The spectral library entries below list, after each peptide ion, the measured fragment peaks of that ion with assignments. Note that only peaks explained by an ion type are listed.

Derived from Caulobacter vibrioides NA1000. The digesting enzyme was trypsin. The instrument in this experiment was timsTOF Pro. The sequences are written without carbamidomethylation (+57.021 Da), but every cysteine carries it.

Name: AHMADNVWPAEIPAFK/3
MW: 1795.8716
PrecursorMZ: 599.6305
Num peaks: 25
294.182 14 y2
298.138 41 int(PAE)
316.163 27 int(PAF)
318.109 12 int(MAD)
322.134 11 b3-H2O
340.143 30 b3
365.220 13 y3
411.182 31 b4
462.270 285 y4
508.193 10 b5-H2O
521.271 17 y9-NH3 2+
526.208 37 b5
575.354 94 y5
579.314 26 y10 2+
612.257 21 a6
640.251 252 b6
704.400 69 y6
711.323 91 a7
739.319 755 b7
775.439 90 y7
872.488 999 y8
897.404 58 a8
908.372 25 b8-NH3
925.397 62 b8
1058.570 106 y9
ID confidence: very high, 99%

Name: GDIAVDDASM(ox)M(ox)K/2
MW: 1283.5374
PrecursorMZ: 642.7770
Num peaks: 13
258.145 137 a3
294.144 128 y2
357.174 175 b4
428.246 242 a5
441.188 141 y3
456.243 261 b5
528.211 97 y4
599.252 153 y5
650.281 90 y6-CH4SO
765.310 633 y7-CH4SO
829.298 999 y7
928.377 602 y8
999.429 175 y9
ID confidence: very high, 99%

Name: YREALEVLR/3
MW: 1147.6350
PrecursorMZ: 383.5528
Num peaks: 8
320.172 289 b2
387.268 330 y3
421.213 577 a3
449.214 999 b3
498.304 217 y4-H2O
502.232 268 b4-H2O
516.309 59 y4
520.249 376 b4
ID confidence: very high, 99%

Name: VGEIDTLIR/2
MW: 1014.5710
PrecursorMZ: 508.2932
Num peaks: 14
271.176 51 y2-NH3
286.138 139 b3
288.204 73 y2
401.293 109 y3
443.249 30 int(IDTL)
502.336 456 y4
599.350 76 y5-H2O
617.363 999 y5
712.445 16 y6-H2O
730.445 561 y6
841.480 38 b8
859.490 229 y7
898.508 59 y8-H2O
916.509 640 y8
ID confidence: very high, 99%